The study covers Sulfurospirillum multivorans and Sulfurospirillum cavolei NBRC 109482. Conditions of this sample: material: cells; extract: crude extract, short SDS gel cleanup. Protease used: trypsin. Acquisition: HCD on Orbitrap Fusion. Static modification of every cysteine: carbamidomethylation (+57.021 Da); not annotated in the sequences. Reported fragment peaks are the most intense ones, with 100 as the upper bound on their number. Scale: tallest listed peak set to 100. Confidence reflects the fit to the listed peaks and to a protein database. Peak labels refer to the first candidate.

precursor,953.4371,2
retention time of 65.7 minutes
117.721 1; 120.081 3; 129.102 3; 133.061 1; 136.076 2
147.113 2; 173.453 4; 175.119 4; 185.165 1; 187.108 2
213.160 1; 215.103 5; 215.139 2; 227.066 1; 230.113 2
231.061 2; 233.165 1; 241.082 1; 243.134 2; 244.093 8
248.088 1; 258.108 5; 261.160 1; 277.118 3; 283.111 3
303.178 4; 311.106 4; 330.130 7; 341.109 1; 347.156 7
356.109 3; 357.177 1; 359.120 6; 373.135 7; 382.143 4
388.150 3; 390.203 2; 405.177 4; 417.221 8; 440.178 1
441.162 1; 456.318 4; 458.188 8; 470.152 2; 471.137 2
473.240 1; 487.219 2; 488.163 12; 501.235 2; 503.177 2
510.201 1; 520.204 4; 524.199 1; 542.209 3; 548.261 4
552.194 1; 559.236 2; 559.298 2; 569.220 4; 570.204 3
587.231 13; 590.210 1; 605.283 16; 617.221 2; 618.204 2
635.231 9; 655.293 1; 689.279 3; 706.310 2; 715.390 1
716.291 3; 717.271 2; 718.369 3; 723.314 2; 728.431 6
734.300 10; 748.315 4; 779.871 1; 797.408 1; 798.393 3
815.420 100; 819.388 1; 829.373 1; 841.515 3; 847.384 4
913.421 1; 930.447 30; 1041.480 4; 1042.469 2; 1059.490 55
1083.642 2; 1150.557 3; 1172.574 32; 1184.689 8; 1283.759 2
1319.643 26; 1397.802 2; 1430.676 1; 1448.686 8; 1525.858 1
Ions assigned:
ion	m/z
y8	815.420
y10	1059.490
y11	1172.574
y9	930.447
y12	1319.643
y6	605.283
b5	587.231
internal DDQE	488.163
b6	734.300
internal DQ	244.093
y13	1448.686
y4	417.221
b4	458.188
b3	330.130
internal DQE	373.135
internal DDQ	359.120
internal QE	258.108
b2	215.103
internal DQEF	520.204
y3	303.178
y1	175.119
y10-H2O	1041.480
b7	847.384
internal QEF	405.177
b5-H2O	569.220
y5	548.261
b6-H2O	716.291
b5-NH3	570.204
y8-NH3	798.393
internal EF	277.118
F immonium	120.081
y7	718.369
internal DD	231.061
b6-NH3	717.271
a5	559.236
internal EFI	390.203
y10-NH3	1042.469
internal QE-CO	230.113
internal IE-CO	215.139
a6	706.310
a2	187.108
internal IE	243.134
b4-NH3	441.162
internal FI-CO	233.165
b4-H2O	440.178
y14-H2O^2	779.871
internal FI	261.160
b7-H2O	829.373
y9-NH3	913.421
a7	819.388
y13-H2O	1430.676
Match: VDDQEFIEDPLGMNGAR (prob. 99%)
Elemental formula: C80H124N22O30S
Error: +1.2 ppm
Share of listed intensity explained: 78%
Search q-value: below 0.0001
Observed mass: 1904.860 Da
Another precursor seems to contribute: M(ox)YAQNVTELIGNTPLVK (2+), giving y1 147.113, b2 311.106, b3 382.143, y4 456.318, b4 510.201, b6 723.314, y7 728.431, y8 841.515, y10 1083.642, y11 1184.689, y12 1283.759, y13 1397.802, y14 1525.858